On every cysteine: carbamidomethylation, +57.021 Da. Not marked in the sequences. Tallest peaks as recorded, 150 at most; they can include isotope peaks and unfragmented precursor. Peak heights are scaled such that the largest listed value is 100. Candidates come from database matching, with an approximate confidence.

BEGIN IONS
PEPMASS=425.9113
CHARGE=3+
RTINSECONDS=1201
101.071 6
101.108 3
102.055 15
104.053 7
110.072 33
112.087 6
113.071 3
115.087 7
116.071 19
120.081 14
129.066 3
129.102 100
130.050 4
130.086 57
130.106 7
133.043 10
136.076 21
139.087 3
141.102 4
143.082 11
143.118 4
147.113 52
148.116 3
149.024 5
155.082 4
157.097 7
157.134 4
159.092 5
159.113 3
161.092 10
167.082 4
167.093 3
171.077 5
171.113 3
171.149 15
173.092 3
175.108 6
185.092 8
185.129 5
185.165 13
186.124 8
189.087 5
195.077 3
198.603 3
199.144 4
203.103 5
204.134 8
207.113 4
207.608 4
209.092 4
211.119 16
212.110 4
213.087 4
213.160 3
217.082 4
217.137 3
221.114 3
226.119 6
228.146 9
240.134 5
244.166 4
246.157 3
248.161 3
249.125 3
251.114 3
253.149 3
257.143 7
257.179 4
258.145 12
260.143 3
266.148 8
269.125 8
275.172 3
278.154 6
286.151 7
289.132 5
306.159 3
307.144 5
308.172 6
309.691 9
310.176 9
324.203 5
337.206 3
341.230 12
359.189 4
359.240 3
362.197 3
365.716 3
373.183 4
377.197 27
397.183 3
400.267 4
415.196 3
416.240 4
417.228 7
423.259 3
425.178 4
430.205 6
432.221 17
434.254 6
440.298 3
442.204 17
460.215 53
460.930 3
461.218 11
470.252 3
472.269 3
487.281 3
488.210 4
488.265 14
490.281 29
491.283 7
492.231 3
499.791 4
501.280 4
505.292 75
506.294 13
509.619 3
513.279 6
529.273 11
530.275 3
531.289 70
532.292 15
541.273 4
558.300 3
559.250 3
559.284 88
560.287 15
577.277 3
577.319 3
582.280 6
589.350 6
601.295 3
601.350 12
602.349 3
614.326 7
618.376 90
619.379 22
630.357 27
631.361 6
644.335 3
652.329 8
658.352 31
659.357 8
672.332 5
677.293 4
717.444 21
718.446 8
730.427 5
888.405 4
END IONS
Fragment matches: y1 at 147.113, y2 at 278.154, y3 at 434.254, y4 at 505.292, y4(2+) at 253.149, y5 at 618.376, y5(2+) at 309.691, y6 at 717.444, b2 at 286.151, b3 at 373.183, b4 at 460.215, b5 at 559.284, b6 at 658.352, b9(2+) at 499.791, y1-H2O at 129.102, y1-NH3 at 130.086, y2-H2O at 260.143, y3-NH3 at 417.228, y4-NH3 at 488.265, y5-NH3 at 601.350, y9-NH3(2+) at 487.281, b2-NH3 at 269.125, b4-H2O at 442.204, b5-H2O at 541.273, a1 at 102.055, a4 at 432.221, a5 at 531.289, a6 at 630.357, int IA-CO at 157.134, int VV-CO at 171.149, int IA at 185.129, int VI-CO at 185.165, int VV at 199.144, int VI at 213.160, int AR at 228.146, int IAR at 341.230, int ARM at 359.189, int VIAR at 440.298, int IARM at 472.269, Imm-K at 101.108, Imm-M at 104.053, Imm-R-NH3 at 112.087, y1-H2O+i at 130.106, y1+i at 148.116, b4+i at 461.218, y4+i at 506.294, a5+i at 532.292, b5+i at 560.287, y5-NH3+i at 602.349, y5+i at 619.379, a6+i at 631.361, b6+i at 659.357, y6+i at 718.446
Likeliest peptide: ERSSVVIARMK (near certain, 99%)
Modified residues: none | Formula: C53H98N18O16S | Backbone bonds with an ion: 9 of 10 | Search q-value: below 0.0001 | Protein: Kinectin (Ktn1, Q61595) | Protein positions: 370-380 | Observed mass: 1274.712 Da | Stretches of unproven order: E1-R2

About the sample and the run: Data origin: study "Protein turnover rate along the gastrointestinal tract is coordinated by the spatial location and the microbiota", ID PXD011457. This sample is of Mus musculus origin. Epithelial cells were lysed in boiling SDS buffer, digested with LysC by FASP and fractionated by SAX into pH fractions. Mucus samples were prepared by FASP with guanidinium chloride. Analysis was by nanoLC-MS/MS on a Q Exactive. The spectra were recorded with HCD fragmentation.